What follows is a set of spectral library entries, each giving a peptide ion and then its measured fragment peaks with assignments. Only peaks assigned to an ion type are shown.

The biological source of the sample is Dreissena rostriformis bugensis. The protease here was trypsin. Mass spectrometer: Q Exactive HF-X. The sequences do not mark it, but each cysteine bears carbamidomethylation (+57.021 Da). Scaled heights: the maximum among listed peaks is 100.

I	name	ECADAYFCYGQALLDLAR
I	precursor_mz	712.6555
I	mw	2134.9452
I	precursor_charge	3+
Ion m/z	Int.	ion
101.071	9	immonium Q
102.056	4	a1+
120.081	58	immonium F
133.043	34	immonium C(cam)
136.076	100	immonium Y
175.119	25	y1+
186.087	11	GQ internal
221.092	6	YG internal
229.126	5	y2-NH3+
246.155	10	y2+
257.124	8	GQA internal
258.108	4	ADA internal
272.071	18	b2-H2O+
280.112	5	FC-CO internal
290.080	10	b2+
296.107	10	CY-CO internal
308.107	11	FC internal
324.101	6	CY internal
342.204	6	y6-NH3++
343.107	13	b3-H2O+
347.102	8	CAD internal
349.148	6	YGQ internal
350.137	7	DAY internal
359.241	40	y3+
458.134	23	b4-H2O+
474.267	32	y4+
529.172	23	b5-H2O+
547.184	12	b5+
587.351	52	y5+
692.229	8	b6-H2O+
700.434	46	y6+
704.861	12	y12-H2O++
710.239	21	b6+
771.474	64	y7+
857.314	9	b7+
882.491	6	y8-NH3+
899.529	16	y8+
939.513	10	y9-NH3+
956.546	65	y9+
1017.339	7	b8+
1102.580	6	y10-NH3+
1119.599	25	y10+
1279.642	7	y11+
$$$$
Estimated probability: 99%

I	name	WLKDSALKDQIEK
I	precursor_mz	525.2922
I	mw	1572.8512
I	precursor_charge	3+
Ion m/z	Int.	ion
101.071	5	immonium Q
102.055	7	immonium E
129.102	100	y1-H2O+
130.086	22	y1-NH3+
147.113	35	y1+
159.091	61	immonium W
256.093	4	DSA-H2O internal
258.145	19	y2-H2O+
272.175	36	a2+
274.103	4	DSA internal
276.155	13	y2+
300.170	5	b2+
357.214	4	LKD internal
387.187	4	DSAL internal
389.242	6	y3+
402.198	3	KDSA internal
437.254	9	y7++
499.283	4	y4-H2O+
500.276	6	y4-NH3+
516.286	12	y9++
517.302	10	y4+
543.289	4	b4+
573.803	11	y10++
614.314	6	y5-H2O+
628.843	5	y11-H2O++
632.324	24	y5+
637.850	21	y11++
684.339	4	b6-NH3+
694.393	13	y12++
701.360	9	b6+
760.420	20	y6+
814.434	4	b7+
873.509	9	y7+
944.529	4	y8+
1031.571	8	y9+
1128.586	4	y10-H2O+
1146.598	14	y10+
$$$$
Estimated probability: 99%

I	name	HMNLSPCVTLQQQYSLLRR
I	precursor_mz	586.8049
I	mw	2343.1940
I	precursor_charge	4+
Ion m/z	Int.	ion
101.071	8	immonium Q
104.053	12	immonium M
110.072	42	immonium H
112.087	7	immonium R-NH3
133.043	10	immonium C(cam)
136.076	67	immonium Y
173.129	7	LS-CO internal
175.119	55	y1+
187.145	22	TL-CO internal
197.129	11	TL-H2O internal
199.180	18	LL-CO internal
200.140	8	NL-CO internal
201.123	13	LS internal
215.139	21	TL internal
227.176	7	LL internal
228.133	7	NL internal
230.096	19	PC-CO internal
258.090	27	PC internal
269.105	27	b2+
283.134	16	b5-H2O++
292.136	10	b5++
365.138	17	b3-H2O+
383.149	32	b3+
427.277	7	y3-NH3+
496.233	48	b4+
532.302	10	y8++
565.253	43	b5-H2O+
583.264	49	b5+
596.333	30	y9++
627.393	7	y5-NH3+
652.877	34	y10++
694.387	7	y11-H2O++
703.401	100	y11++
744.421	9	y12-NH3++
752.933	75	y12++
832.944	49	y13++
840.345	12	b7+
872.471	12	y14-H2O++
872.959	9	y14-NH3++
881.472	59	y14++
918.502	7	y7-NH3+
$$$$
Estimated probability: 99%

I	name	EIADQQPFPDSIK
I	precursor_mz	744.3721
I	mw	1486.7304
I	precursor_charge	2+
Ion m/z	Int.	ion
101.071	18	immonium Q
102.055	7	a1+
120.081	26	immonium F
129.102	37	y1-H2O+
130.086	11	y1-NH3+
147.113	22	y1+
185.129	5	IA internal
187.072	14	AD internal
201.123	6	SI internal
213.087	5	PD internal
215.139	81	a2+
217.135	5	PF-CO internal
225.123	10	b2-H2O+
226.119	7	QP internal
243.133	32	b2+
244.093	25	DQ internal
245.129	6	PF internal
257.125	7	QQ internal
260.198	6	y2+
296.161	9	b3-H2O+
300.119	8	PDS internal
315.130	22	ADQ internal
347.229	18	y3+
372.149	6	DQQ internal
411.189	14	b4-H2O+
413.204	6	PDSI internal
428.211	6	IADQ internal
429.204	5	b4+
443.187	6	ADQQ internal
457.210	6	PFPD internal
539.250	5	b5-H2O+
541.300	5	y5-H2O+
544.237	7	PFPDS internal
559.308	86	y5+
706.378	11	y6+
803.428	100	y7+
913.476	10	y8-H2O+
914.461	23	y8-NH3+
1042.527	10	y9-NH3+
1043.532	11	y9-NH3+ isotope
1174.582	11	y10+
1228.594	5	y11-NH3+
1245.617	13	y11+
$$$$
Estimated probability: 99%

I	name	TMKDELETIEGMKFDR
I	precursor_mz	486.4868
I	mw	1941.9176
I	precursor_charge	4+
Ion m/z	Int.	ion
102.055	35	immonium E
104.053	14	immonium M
120.081	39	immonium F
175.119	100	y1+
205.100	26	a2+
290.146	13	y2+
358.160	8	DEL internal
373.174	8	KDE internal
377.186	33	y6++
432.704	40	y7-H2O++
437.214	44	y3+
441.710	21	y7++
476.215	15	b4+
498.255	14	y8++
498.752	15	y8++ isotope
548.776	18	y9++
565.310	31	y4+
604.294	16	y10-H2O++
605.258	32	b5+
613.300	9	y10++
613.797	9	y10++ isotope
679.332	9	y5-NH3+
696.344	12	y5+
718.344	12	b6+
753.370	83	y6+
864.394	7	y7-H2O+
865.397	9	y7-NH3+
882.414	83	y7+
995.495	12	y8+
$$$$
Estimated probability: 99%

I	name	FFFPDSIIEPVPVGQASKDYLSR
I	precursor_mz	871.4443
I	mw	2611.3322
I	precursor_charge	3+
Ion m/z	Int.	ion
101.071	12	immonium Q
102.055	12	immonium E
120.081	100	immonium F
136.075	48	immonium Y
175.119	17	y1+
267.149	86	a2+
282.108	17	PDS-H2O internal
294.182	17	PVP internal
295.144	68	b2+
300.119	29	PDS internal
413.203	18	PDSI internal
526.286	15	PDSII internal
538.302	10	y4+
651.838	12	y12-H2O++
653.333	10	y5+
655.328	15	PDSIIE internal
660.849	100	y12++
758.912	37	y14++
814.418	20	y15-H2O++
823.425	11	y15++
823.931	16	y15++ isotope
868.443	9	y7+
879.965	19	y16++
939.487	19	y8+
1037.532	11	y19++
1067.537	13	y9+
1086.073	12	y20++
1086.567	22	y20++ isotope
1124.568	21	y10+
1223.642	14	y11+
1320.692	66	y12+
1516.816	34	y14+
$$$$
Estimated probability: 90%